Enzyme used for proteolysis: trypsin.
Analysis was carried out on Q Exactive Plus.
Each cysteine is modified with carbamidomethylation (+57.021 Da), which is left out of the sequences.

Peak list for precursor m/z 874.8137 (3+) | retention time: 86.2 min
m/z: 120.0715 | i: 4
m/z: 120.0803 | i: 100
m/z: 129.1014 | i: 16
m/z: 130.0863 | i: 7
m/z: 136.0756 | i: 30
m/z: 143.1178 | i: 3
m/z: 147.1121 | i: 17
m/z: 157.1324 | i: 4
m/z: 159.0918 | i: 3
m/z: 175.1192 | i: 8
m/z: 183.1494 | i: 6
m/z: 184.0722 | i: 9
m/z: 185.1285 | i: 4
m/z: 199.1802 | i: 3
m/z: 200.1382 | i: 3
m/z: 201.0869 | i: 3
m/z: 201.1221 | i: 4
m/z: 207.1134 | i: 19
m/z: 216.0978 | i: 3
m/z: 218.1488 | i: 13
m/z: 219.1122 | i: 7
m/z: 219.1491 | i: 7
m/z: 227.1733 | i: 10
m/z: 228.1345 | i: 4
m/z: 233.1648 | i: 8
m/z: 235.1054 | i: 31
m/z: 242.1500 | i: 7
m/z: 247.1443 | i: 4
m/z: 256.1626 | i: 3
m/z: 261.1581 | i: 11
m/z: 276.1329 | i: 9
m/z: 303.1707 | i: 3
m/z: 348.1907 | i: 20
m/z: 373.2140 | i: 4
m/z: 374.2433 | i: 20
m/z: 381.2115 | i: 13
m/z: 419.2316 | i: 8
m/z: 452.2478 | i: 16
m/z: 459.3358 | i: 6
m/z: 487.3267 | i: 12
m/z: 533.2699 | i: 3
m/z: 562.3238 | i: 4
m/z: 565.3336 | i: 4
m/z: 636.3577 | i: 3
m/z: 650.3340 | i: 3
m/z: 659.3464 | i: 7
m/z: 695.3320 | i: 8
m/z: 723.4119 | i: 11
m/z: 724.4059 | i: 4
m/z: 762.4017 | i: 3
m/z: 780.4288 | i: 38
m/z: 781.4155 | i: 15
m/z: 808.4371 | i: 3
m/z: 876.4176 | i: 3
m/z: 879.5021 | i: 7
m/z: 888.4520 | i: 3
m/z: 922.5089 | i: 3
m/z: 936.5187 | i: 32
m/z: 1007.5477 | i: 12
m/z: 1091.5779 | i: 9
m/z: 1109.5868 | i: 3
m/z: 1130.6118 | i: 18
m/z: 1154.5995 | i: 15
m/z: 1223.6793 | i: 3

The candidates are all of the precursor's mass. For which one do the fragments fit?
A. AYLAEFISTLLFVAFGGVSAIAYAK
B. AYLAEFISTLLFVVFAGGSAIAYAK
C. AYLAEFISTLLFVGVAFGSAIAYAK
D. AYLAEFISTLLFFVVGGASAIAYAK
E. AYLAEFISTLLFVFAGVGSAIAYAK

AYLAEFISTLLFVFAGVGSAIAYAK, option E. Matched b and y ions stand at 15 for A, 14 for B, 14 for C, 13 for D and 17 for E.

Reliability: 0.99
Assigned peaks:
y(1): 147.1121
y(2): 218.1488
y(3): 381.2115
y(4): 452.2478
y(5): 565.3336
y(7): 723.4119
y(8): 780.4288
y(9): 879.5021
y(10): 936.5187
y(11): 1007.5477
y(12): 1154.5995
b(2): 235.1054
b(3): 348.1907
b(4): 419.2316
b(6): 695.3320
b(7): 808.4371
b(10): 1109.5868
y(1)-H2O: 129.1014
y(1)-NH3: 130.0863
y(2)-H2O: 200.1382
y(2)-NH3: 201.1221
y(8)-H2O: 762.4017
b(10)-H2O: 1091.5779
a(2): 207.1134
int(LA-CO): 157.1324
int(LA): 185.1285
int(LL-CO): 199.1802
int(AE): 201.0869
int(GSA): 216.0978
int(FA): 219.1122
int(FV-CO): 219.1491
int(LL): 227.1733
int(AGV): 228.1345
int(FI-CO): 233.1648
int(FV): 247.1443
int(AIA): 256.1626
int(FI): 261.1581
int(FAG): 276.1329
int(LLF): 374.2433
immonium F: 120.0803
immonium Y: 136.0756